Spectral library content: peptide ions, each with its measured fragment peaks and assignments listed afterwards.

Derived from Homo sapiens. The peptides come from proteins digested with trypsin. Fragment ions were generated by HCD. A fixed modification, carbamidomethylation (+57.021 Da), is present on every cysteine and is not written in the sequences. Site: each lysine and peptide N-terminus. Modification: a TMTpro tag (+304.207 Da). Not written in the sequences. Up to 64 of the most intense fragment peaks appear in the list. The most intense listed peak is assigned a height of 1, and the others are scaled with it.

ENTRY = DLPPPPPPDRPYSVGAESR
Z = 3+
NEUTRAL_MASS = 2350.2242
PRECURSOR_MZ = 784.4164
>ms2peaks
110.07;0.039  112.09;0.062(Imm-R-NH3)  158.09;0.041(y1-NH3)  167.12;0.077(internal PP-CO)  175.12;0.251(y1)
183.15;0.041  195.11;0.132(internal PP)  230.17;0.075  262.15;0.629(y2)  305.22;0.055(cleaved tag)
315.69;0.365  364.22;0.095  407.19;0.040(internal PPPD)  419.24;0.042  420.24;0.763(b1)
451.32;0.081  504.24;0.066(internal PPPPD)  505.33;0.104(a2)  532.32;0.044  533.33;1.000(b2)
561.29;0.217(y10++)  618.32;0.048(y6)  630.38;0.151(b3)  642.37;0.049  686.42;0.059
698.35;0.047  707.34;0.109(y13-NH3++)  715.85;0.060(y13++)  755.87;0.160(y14-NH3++)  764.38;0.163(y14++)
778.74;0.042(prec-NH3+++)  804.39;0.158(y15-NH3++)  812.91;0.290(y15++)  813.41;0.322(y15++ isotope)  852.92;0.077(y16-NH3++)
861.43;0.419(y16++)  900.96;0.039(y17-H2O++)  901.45;0.110(y17-NH3++)  909.96;0.656(y17++)  910.46;0.832(y17++ isotope)
965.47;0.327(y9)  966.50;0.672(y18++)  1046.05;0.056  1061.53;0.056  1087.04;0.067
1095.05;0.075  1095.55;0.298  1096.05;0.446  1104.54;0.109(y10-NH3)  1121.57;0.156(y10)
1316.62;0.076(y12-NH3)  1371.66;0.054  1413.67;0.147(y13-NH3)  1467.72;0.051  1468.71;0.085
1510.72;0.162(y14-NH3)  1527.75;0.056(y14)  1558.77;0.054  1565.76;0.070  1607.78;0.111(y15-NH3)
1624.81;0.054(y15)  1662.82;0.044  1704.84;0.087(y16-NH3)  1721.86;0.056(y16)
ID confidence: 99%